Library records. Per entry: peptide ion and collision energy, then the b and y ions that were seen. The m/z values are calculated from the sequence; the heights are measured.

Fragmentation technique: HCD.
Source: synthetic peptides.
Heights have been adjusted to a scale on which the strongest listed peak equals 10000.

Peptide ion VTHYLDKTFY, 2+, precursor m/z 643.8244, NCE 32
182.081=4199 <y1>
201.123=1600 <b2>
329.150=6802 <y2>
338.182=10000 <b3>
429.229=500 <b7(2+)>
479.753=1100 <b8(2+)>
501.246=4099 <b4>
543.766=9502 <y8(2+)>
553.287=800 <b9(2+)>
558.292=1700 <y4>
594.290=2500 <y9(2+)>
614.330=1899 <b5>
673.319=2100 <y5>
729.357=3101 <b6>
786.403=3701 <y6>
857.452=1899 <b7>
949.467=4299 <y7>
958.499=1600 <b8>
1086.526=1400 <y8>
1105.568=300 <b9>
1187.573=300 <y9>

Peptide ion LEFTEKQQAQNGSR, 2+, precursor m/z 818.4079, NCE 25
175.119=300 <y1>
243.134=1700 <b2>
319.172=800 <y3>
390.202=1100 <b3>
433.215=1400 <y4>
491.250=600 <b4>
508.765=1899 <y9(2+)>
561.274=1200 <y5>
573.286=600 <y10(2+)>
620.293=1400 <b5>
623.810=2700 <y11(2+)>
632.311=2200 <y6>
697.345=10000 <y12(2+)>
748.388=1000 <b6>
760.370=3401 <y7>
761.866=600 <y13(2+)>
876.446=1700 <b7>
888.428=7002 <y8>
1004.505=900 <b8>
1016.523=3501 <y9>
1075.542=600 <b9>
1145.566=2000 <y10>
1246.613=1100 <y11>
1393.682=800 <y12>

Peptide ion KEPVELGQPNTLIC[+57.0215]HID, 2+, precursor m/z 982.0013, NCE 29
134.045=100 <y1>
247.129=200 <y2>
258.145=1899 <b2>
355.198=300 <b3>
384.188=4700 <y3>
454.266=1700 <b4>
541.769=200 <y9(2+)>
544.218=6802 <y4>
583.309=1700 <b5>
597.312=800 <b11(2+)>
653.854=400 <b12(2+)>
657.302=2400 <y5>
690.851=200 <y12(2+)>
696.393=2400 <b6>
710.396=400 <b13(2+)>
753.414=900 <b7>
755.372=200 <y13(2+)>
770.387=1100 <y6>
790.411=300 <b14(2+)>
853.433=7900 <y15(2+)>
858.941=4399 <b15(2+)>
871.434=800 <y7>
881.473=4399 <b8>
915.483=3101 <b16(2+)>
917.954=400 <y16(2+)>
978.525=200 <b9>
985.477=400 <y8>
1082.530=10000 <y9>
1092.568=300 <b10>
1210.589=300 <y10>
1267.610=3601 <y11>
1306.700=900 <b12>
1380.694=1400 <y12>
1419.784=1100 <b13>
1509.737=400 <y13>
1579.815=200 <b14>